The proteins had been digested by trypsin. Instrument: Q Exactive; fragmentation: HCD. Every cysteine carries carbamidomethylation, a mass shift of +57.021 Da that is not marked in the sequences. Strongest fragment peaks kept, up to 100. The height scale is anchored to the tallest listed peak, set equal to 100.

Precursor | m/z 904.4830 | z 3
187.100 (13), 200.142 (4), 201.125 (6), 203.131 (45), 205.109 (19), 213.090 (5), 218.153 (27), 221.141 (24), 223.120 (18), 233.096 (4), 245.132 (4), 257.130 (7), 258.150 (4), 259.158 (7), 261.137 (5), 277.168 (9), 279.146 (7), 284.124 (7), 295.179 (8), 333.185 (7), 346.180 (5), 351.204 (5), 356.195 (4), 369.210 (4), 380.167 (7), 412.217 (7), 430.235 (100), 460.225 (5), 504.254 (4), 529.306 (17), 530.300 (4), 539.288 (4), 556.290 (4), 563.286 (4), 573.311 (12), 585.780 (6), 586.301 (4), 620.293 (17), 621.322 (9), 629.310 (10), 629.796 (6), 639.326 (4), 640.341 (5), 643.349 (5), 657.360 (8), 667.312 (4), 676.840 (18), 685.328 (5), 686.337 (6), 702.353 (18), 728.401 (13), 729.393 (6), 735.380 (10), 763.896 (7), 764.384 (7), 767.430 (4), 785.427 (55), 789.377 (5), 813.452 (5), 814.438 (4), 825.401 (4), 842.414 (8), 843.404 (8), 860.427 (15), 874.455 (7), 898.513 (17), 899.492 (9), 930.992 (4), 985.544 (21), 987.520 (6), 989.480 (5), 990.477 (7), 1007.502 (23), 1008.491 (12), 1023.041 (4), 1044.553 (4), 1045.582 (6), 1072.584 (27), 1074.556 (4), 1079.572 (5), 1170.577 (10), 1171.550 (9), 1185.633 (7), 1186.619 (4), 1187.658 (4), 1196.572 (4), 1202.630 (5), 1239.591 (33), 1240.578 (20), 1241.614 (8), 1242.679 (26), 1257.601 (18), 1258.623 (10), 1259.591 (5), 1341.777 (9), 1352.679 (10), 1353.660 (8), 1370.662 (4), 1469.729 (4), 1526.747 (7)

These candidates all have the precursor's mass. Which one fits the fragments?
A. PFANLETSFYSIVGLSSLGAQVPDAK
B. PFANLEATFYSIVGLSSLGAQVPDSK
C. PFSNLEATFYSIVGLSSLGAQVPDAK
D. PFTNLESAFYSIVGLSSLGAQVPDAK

D

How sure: high
Peaks accounted for:
ion	m/z
y2+ +AK	218.153
y3+ +D	333.185
y4+ +P	430.235
y5+ +V	529.306
y6+ +Q	657.360
y7+ +A	728.401
y8+ +G	785.427
y9+ +L	898.513
y10+ +S	985.544
y11+ +S	1072.584
y13+ +GL	1242.679
y14+ +V	1341.777
b2+ +PF	245.132
b3+ +T	346.180
b4+ +N	460.225
b5+ +L	573.311
b6+ +E	702.353
b7+ +S	789.377
b8+ +A	860.427
b9+ +F	1007.502
b10+ +Y	1170.577
b11+ +S	1257.601
b12+ +I	1370.662
b13+ +V	1469.729
b14+ +G	1526.747
y2-H2O+	200.142
y2-NH3+	201.125
y4-H2O+	412.217
y6-NH3+	640.341
y7-NH3++	356.195
y8-H2O+	767.430
b5-NH3+	556.290
b6-NH3+	685.328
b8-H2O+	842.414
b8-NH3+	843.404
b9-H2O+	989.480
b9-NH3+	990.477
b11-H2O+	1239.591
b11-NH3+	1240.578
b12-H2O+	1352.679
b12-NH3+	1353.660
internal PD	213.090
internal GAQ	257.130
internal GLS	258.150